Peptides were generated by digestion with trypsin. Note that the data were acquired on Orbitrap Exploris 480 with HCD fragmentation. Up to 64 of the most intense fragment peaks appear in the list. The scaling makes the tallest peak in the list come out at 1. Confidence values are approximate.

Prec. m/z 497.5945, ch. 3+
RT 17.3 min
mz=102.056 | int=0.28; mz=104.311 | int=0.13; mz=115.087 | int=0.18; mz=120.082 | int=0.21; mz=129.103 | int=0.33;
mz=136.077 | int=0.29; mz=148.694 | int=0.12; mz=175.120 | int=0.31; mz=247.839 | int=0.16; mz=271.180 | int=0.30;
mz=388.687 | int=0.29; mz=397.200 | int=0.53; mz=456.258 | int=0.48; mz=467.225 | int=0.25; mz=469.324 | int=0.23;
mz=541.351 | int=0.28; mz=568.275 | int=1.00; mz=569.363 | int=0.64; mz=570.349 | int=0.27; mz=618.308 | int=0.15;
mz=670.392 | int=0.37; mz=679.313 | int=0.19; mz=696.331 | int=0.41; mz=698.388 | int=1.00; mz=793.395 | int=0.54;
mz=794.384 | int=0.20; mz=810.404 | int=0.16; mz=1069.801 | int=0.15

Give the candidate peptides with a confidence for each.
LRDALEPQTYER, probability 99%

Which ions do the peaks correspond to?
y1 175.120, y3 467.225, y4 568.275, y5 696.331, y6 793.395, y6^2 397.200, b4 456.258, b6 698.388, y5-NH3 679.313, y6-NH3^2 388.687, a6 670.392, immonium E 102.056, immonium Y 136.077